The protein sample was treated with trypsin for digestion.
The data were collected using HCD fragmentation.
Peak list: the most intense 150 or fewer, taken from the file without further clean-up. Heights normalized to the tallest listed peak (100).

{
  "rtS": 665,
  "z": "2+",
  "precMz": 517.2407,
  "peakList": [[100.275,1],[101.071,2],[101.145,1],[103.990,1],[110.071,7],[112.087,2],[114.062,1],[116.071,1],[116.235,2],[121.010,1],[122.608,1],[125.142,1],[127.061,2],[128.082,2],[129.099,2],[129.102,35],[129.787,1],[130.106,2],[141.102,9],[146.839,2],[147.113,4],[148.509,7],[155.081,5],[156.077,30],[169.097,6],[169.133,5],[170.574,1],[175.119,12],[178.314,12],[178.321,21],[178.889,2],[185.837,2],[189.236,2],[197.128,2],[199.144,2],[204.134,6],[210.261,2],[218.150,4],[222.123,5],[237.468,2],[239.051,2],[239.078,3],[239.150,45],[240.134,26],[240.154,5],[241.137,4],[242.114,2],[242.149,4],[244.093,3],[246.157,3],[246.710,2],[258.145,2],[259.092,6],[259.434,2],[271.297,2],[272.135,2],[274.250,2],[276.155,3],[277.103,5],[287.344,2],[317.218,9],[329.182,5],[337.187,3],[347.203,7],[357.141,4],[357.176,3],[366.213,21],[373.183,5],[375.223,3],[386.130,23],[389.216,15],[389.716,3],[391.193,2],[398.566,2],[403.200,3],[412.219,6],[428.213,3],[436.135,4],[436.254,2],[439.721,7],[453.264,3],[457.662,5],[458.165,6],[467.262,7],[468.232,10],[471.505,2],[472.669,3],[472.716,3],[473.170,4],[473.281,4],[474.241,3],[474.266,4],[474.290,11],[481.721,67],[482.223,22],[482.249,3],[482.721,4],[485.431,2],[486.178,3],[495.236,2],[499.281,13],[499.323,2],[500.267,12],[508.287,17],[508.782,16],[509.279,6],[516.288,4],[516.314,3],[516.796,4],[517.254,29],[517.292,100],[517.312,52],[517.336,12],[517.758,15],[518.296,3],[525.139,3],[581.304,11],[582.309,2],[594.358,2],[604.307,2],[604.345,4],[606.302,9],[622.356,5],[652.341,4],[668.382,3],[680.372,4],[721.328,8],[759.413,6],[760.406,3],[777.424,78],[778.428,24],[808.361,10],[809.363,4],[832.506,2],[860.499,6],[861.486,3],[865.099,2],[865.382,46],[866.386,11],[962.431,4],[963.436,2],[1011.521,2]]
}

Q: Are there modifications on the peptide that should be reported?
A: None.

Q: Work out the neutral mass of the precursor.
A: Mass (neutral) 1032.467 Da, computed as (m/z − 1.00728) × 2.

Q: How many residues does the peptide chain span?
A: 10 residues long.

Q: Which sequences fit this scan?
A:
1) APGSDQMTAR | 0.99

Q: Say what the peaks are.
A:
  101.07 imm Q
  112.09 imm R-17
  141.10 a2
  169.10 b2
  175.12 y1
  242.11 int(PGS)
  246.16 y2
  347.20 y3
  357.14 int(PGSD)
  472.72 y9-18(2+)
  481.72 y9(2+)
  482.22 y9(2+) M+1
  482.72 y9(2+) M+2
  606.30 y5
  721.33 y6
  808.36 y7
  809.36 y7 M+1
  865.38 y8
  866.39 y8 M+1
  962.43 y9
  963.44 y9 M+1

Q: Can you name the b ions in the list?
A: b2.

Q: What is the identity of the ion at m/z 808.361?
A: The ion y7 accounts for m/z 808.361: the last 7 residues (SDQMTAR), charge 1+.

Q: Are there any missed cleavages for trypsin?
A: None were missed.